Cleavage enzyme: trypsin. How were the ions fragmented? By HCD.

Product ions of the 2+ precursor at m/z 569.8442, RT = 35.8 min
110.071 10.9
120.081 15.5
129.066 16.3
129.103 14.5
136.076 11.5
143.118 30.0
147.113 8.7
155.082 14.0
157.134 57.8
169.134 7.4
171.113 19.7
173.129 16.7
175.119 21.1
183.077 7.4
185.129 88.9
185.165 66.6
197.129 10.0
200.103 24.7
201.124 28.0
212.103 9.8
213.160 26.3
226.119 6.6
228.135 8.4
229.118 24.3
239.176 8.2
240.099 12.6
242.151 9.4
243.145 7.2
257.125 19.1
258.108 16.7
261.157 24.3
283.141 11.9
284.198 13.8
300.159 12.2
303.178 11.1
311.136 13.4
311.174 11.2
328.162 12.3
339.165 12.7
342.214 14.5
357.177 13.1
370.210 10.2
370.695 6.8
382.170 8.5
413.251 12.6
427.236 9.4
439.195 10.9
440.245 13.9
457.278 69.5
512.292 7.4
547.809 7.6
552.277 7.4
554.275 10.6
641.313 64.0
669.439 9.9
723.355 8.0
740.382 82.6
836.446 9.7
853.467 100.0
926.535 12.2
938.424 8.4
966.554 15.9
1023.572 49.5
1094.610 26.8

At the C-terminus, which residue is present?
Lysine, written K.

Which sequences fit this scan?
1) LVEQVLPVNK, 99%

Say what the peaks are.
{"y1-H2O": 129.103, "y1": 147.113, "a2": 185.165, "b2": 213.160, "y2-H2O": 243.145, "y2": 261.157, "y3-H2O": 342.214, "y4": 457.278, "y8": 926.535}
Likely co-fragmented peptide: IAVQAGAAGIIVSNHGAR, charge 3, m/z 568.99; its peaks: y1 175.119, b2 185.129, b3 284.198, y3 303.178, y6 641.313, y7 740.382, y8 853.467, y9 966.554, y10 1023.572, y11 1094.610